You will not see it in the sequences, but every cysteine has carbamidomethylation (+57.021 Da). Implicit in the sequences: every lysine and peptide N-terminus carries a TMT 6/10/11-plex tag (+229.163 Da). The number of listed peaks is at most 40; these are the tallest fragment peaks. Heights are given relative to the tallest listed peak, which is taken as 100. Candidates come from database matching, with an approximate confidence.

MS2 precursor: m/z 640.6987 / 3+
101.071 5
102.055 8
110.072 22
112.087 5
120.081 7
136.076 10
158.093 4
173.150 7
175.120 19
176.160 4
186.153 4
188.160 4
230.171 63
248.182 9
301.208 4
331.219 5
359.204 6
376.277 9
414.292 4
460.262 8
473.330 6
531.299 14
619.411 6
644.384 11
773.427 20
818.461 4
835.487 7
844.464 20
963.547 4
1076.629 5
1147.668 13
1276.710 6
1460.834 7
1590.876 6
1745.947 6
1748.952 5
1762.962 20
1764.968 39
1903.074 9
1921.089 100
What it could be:
1. TEALEALQSEKSR (99%)
Modifications: only the fixed ones | Mass error: +0.7 ppm | Cleavages seen: 10 of 12 | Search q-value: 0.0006 | From protein: Golgin subfamily A member 5 (GOLGA5, Q8TBA6) | Protein's organism: Homo sapiens
Fragment assignments:
y1	175.120
y3	619.411
y5	835.487
y6	963.547
y7	1076.629
y8	1147.668
y9	1276.710
y11	1460.834
b1	331.219
b2	460.262
b3	531.299
b4	644.384
b5	773.427
b6	844.464
y1-17	158.093
y5-17	818.461
immonium Q	101.071
immonium E	102.055
immonium R-17	112.087
tag ion	230.171

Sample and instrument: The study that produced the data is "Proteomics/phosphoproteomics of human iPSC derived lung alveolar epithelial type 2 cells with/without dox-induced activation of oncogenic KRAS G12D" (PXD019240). Organism of origin: Homo sapiens. Experimental condition: strain: iPSC line with NKX2-1 GFP and SFTPC tdTomato reporters; material: iPSC-derived alveolar epithelial type 2 cells; genotype: doxycycline-inducible KRAS G12D in AAVS1; extract: whole proteome; tmt mix: doxycycline vs vehicle. Digestion protease: trypsin. Acquisition instrument: Q Exactive HF-X. Processing: isotope clusters collapsed and converted to charge 1; other peaks left as measured.